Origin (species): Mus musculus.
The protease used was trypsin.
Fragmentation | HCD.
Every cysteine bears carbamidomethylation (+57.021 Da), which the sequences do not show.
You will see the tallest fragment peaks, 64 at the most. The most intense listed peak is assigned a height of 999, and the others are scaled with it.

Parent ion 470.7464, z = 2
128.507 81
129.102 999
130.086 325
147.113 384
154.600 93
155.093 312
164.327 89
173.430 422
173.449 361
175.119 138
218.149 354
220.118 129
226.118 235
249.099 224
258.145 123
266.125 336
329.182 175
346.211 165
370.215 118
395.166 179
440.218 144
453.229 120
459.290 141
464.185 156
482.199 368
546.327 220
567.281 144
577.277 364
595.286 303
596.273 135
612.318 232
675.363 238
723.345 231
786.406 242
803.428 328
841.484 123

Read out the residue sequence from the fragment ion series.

The precursor m/z of 470.7464 at charge 2+ translates to a neutral mass of 939.478 Da.

In the y series, reading runs from the C-terminus and begins at water plus a proton (19.018):
y1 147.113: +128.095 = K
y2 218.149: +71.036 = A
y3 346.211: +128.062 = Q
y4 459.290: +113.079 = L/I
y5 546.327: +87.037 = S
y6 675.363: +129.036 = E
y7 803.428: +128.065 = Q
Gap between the last y ion and the whole peptide (MH+): 137.06 = H

Starting from a proton (1.007), the b series reads from the N-terminus:
b2 266.125: +265.118 = a gap that may be H + Q (this step gives no order)
b3 395.166: +129.041 = E
b4 482.199: +87.033 = S
b5 595.286: +113.087 = L/I
b6 723.345: +128.059 = Q
Mass difference, last b ion to MH+ minus H2O: 199.13 = a gap that may be A + K (this step gives no order)

Spectrum assigned to HQESLQAK (calc. 939.477 Da). The masses do not tell L from I, so that choice is not read from the ladders.

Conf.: 0.99
Labelled peaks: y1-H2O (129.102) | y1-NH3 (130.086) | y1 (147.113) | y2 (218.149) | b2-NH3 (249.099) | b2 (266.125) | y3-NH3 (329.182) | y3 (346.211) | b3 (395.166) | y4 (459.290) | b4-H2O (464.185) | b4 (482.199) | y5 (546.327) | b5-H2O (577.277) | b5 (595.286) | y6 (675.363) | b6 (723.345) | y7-NH3 (786.406) | y7 (803.428)